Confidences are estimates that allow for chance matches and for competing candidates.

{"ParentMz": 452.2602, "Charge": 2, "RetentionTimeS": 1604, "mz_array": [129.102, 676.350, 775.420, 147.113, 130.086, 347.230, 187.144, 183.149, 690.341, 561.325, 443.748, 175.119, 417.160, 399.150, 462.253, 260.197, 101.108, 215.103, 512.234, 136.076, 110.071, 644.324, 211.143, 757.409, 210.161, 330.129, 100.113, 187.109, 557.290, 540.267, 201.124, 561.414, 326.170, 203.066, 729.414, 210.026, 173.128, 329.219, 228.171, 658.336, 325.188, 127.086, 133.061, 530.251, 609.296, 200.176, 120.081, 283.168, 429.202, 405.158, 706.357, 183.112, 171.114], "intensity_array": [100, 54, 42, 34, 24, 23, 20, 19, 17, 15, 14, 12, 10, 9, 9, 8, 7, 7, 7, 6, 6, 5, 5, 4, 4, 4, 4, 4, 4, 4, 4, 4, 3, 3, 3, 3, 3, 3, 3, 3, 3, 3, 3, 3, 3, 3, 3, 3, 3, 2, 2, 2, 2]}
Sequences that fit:
1. KVDVDSLK	almost certain
Modifications: none | Chemical formula: C39H70N10O14 | Error: -1.6 ppm | Precursor neutral mass: 902.506 Da
Labelled peaks: {"y(1)-H2O": 129.102, "y(6)": 676.350, "y(7)": 775.420, "y(1)": 147.113, "y(1)-NH3": 130.086, "y(3)": 347.230, "y(5)": 561.325, "p-NH3++": 443.748, "internal DVDS": 417.160, "y(4)": 462.253, "y(2)": 260.197, "a(1)": 101.108, "internal VD": 215.103, "b(6)": 644.324, "b(2)-NH3": 211.143, "b(7)": 757.409, "b(2)-H2O": 210.161, "internal DVD": 330.129, "internal VD-CO": 187.109, "b(5)": 557.290, "b(5)-NH3": 540.267, "internal SL": 201.124, "b(3)-NH3": 326.170, "internal DS": 203.066, "a(7)": 729.414, "internal SL-CO": 173.128, "y(3)-H2O": 329.219, "b(2)": 228.171, "y(6)-H2O": 658.336, "b(3)-H2O": 325.188, "a(2)": 200.176, "internal SL-H2O": 183.112}

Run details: The peptides come from proteins digested with trypsin.